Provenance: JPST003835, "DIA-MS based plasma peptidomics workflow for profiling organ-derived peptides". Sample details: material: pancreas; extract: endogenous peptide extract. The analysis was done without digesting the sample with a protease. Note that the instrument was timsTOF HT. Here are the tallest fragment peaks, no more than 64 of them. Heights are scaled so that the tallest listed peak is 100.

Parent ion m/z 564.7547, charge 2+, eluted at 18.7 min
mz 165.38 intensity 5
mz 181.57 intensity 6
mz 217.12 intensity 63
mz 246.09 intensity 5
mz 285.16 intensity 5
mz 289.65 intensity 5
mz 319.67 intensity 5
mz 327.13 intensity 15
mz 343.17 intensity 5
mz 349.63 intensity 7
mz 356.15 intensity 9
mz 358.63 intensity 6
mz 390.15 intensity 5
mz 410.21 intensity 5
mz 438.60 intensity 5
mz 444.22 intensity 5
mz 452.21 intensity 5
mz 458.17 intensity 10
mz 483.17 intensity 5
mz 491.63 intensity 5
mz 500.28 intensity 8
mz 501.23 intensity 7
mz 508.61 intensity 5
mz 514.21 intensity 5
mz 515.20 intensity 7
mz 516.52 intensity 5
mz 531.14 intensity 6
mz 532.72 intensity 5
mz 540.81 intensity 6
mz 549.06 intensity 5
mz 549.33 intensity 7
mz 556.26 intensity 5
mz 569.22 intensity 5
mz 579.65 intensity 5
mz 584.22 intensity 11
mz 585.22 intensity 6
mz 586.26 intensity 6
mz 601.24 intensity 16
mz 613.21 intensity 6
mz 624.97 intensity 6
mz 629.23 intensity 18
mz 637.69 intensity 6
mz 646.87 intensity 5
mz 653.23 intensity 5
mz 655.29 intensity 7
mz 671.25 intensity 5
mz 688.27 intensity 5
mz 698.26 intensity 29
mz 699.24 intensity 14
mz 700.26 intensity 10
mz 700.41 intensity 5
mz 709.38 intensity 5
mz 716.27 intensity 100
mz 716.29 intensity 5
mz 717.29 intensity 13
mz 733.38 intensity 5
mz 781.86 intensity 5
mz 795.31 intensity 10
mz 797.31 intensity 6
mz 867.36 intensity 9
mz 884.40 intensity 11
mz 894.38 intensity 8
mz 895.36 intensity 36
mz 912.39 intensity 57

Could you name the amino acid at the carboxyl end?
Threonine [T].

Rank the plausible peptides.
DPNMGNSPVPT
Certainty: 98%

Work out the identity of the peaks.
217.12 = y2; 327.13 = b3; 458.17 = b4; 515.20 = b5; 629.23 = b6; 716.27 = b7; 912.39 = b9; 698.26 = b7-H2O; 699.24 = b7-NH3; 795.31 = b8-H2O; 894.38 = b9-H2O; 895.36 = b9-NH3; 601.24 = a6; 688.27 = a7; 884.40 = a9; 356.15 = int. GNSP; 390.15 = int. MGNS; 514.21 = int. PNMGN

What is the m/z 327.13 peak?
m/z 327.13, ion b3, the first 3 residues (DPN), charge 1+.

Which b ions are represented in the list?
b3, b4, b5, b6, b7 and b9.